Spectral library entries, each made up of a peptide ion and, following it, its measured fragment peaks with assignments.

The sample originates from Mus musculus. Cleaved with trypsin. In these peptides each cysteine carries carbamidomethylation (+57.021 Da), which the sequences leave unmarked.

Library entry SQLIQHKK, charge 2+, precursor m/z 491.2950
105.066 52
110.072 15 imm H
129.102 20 y1-H2O
130.086 9 y1-NH3
147.113 13 y1
164.034 4
181.061 20
188.103 4 a2
199.072 10 b2-NH3
199.180 4
216.098 100 b2
248.113 4
249.098 4
257.197 3 y2-H2O
266.125 5 internal-QH
266.161 21 internal-HK
275.208 12 y2
276.134 4
312.156 4 b3-NH3
329.181 26 b3
376.210 4
377.193 7
379.210 7 internal-IQH
383.749 9 y6^2
394.215 3
412.266 21 y3
438.773 8
439.265 14 y7-NH3^2
464.297 5
464.769 13
482.291 5 parent-H2O^2
507.303 8 internal-IQHK
522.313 9 y4-H2O
523.300 12 y4-NH3
540.324 18 y4
579.282 4
620.386 15
653.409 45 y5
766.492 69 y6
835.481 3 b7
Probability: 99%

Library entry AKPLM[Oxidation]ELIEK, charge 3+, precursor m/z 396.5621
102.055 11 imm E
110.072 12
120.081 55
129.102 100 y1-H2O
130.086 19 y1-NH3
136.076 27
143.118 11
144.081 36
147.113 27 y1
175.119 25
183.149 15
185.165 13
194.624 11
197.128 11 b4-NH3^2
199.180 8
200.139 9 b2
211.143 7
215.139 7
233.165 12
234.124 9
243.134 9
247.160 10
258.144 17 y2-H2O
276.155 13 y2
344.690 14
358.177 8 internal-PLM[Oxidation]
365.221 15
389.239 16 y3
391.226 8
401.233 7
422.273 8
465.280 10
475.262 9
487.220 7 internal-PLM[Oxidation]E
502.323 7 y4
580.310 12
631.365 13 y5
650.312 9
688.373 20
813.376 9
Probability: 99%